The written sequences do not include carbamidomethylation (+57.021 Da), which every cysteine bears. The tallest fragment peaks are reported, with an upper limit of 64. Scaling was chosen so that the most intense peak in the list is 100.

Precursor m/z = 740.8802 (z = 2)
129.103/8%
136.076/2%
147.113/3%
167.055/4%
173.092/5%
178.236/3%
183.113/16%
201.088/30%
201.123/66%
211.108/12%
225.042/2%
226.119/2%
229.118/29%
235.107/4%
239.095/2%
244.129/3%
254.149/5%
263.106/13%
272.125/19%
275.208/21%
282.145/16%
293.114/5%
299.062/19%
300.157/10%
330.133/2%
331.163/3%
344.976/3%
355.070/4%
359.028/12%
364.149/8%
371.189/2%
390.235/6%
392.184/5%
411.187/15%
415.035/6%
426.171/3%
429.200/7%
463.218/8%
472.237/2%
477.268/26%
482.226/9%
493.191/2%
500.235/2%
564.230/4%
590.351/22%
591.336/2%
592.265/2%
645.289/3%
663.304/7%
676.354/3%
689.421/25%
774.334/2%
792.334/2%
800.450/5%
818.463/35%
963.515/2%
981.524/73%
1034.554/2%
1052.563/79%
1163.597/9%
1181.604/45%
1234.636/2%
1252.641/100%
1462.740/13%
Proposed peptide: EVAEAYEVLSDKK (almost certain, 99%)
Matched intensity: 86% | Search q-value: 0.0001 | Precursor neutral mass: 1479.746 Da | Stretches of unproven order: none
Labelled peaks:
ion	m/z
y1	147.113
y2	275.208
y3	390.235
y4	477.268
y5	590.351
y6	689.421
y7	818.463
y8	981.524
y9	1052.563
y10	1181.604
y11	1252.641
y12²⁺	676.354
b2	229.118
b3	300.157
b4	429.200
b5	500.235
b6	663.304
b7	792.334
y1-H2O	129.103
y7-H2O	800.450
y8-H2O	963.515
y9-H2O	1034.554
y10-H2O	1163.597
y11-H2O	1234.636
b2-H2O	211.108
b3-H2O	282.145
b4-H2O	411.187
b5-H2O	482.226
b6-H2O	645.289
b7-H2O	774.334
a2	201.123
int(AE-CO)	173.092
int(AE)	201.088
int(AY)	235.107
int(DK)	244.129
int(AEA)	272.125
int(YE)	293.114
int(SDK)	331.163
int(EAY)	364.149
int(YEV)	392.184
int(AYEV)	463.218
int(EAYE)	493.191
immonium Y	136.076

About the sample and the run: The study's record names Spodoptera frugiperda and Trichoplusia ni. Sample details: strain: High Five; material: cells; extract: tryptic peptides, high pH reversed-phase prefractionated; method: MaxQuant Andromeda peak list, HCD FTMS. Digest: trypsin. These are deconvoluted peaks, so an ion of higher charge, the precursor included, can appear at its 1+ m/z.